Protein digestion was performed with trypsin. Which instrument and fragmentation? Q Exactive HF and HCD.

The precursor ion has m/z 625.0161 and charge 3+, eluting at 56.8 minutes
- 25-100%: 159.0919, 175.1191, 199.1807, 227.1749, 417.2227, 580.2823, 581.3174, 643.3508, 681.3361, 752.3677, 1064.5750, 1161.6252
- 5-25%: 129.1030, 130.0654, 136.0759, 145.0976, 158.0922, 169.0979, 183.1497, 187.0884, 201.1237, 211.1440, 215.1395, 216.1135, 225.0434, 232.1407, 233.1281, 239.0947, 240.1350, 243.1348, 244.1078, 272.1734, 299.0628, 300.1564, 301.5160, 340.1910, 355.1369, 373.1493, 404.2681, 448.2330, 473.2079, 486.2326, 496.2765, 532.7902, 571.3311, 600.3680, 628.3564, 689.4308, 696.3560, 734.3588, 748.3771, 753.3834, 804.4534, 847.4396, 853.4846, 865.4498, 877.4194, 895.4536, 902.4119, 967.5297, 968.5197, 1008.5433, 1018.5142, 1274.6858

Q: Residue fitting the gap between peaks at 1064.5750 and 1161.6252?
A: A difference of 97.0502 is observed; it matches proline (P), residue mass 97.0528.

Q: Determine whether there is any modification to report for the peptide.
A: No modification to report.

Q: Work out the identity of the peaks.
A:
ion	m/z
y1 +R	175.1191
y6	689.4308
y7 +D	804.4534
y8 +Y	967.5297
y9 +P	1064.5750
y9^2	532.7902
y10 +P	1161.6252
y10^2	581.3174
b2 +IL	227.1749
y1-17	158.0922
a2	199.1807
internal LP-28	183.1497
internal LP	211.1440
internal TL	215.1395
internal GW-28	216.1135
internal LE	243.1348
internal GW	244.1078
internal LEG	300.1564
internal EGW	373.1493
internal LEGW	486.2326
Y immonium	136.0759
W immonium	159.0919

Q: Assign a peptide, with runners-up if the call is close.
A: ILEGWLPPYDATLTKR (0.99)

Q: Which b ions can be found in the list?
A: b2.

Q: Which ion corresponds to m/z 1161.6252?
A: m/z 1161.6252 is y10: the last 10 residues (PPYDATLTKR), charge 1+.

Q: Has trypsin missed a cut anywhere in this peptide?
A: Missed after K15; count 1.

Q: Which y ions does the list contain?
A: y1, y6, y7, y8, y9 and y10.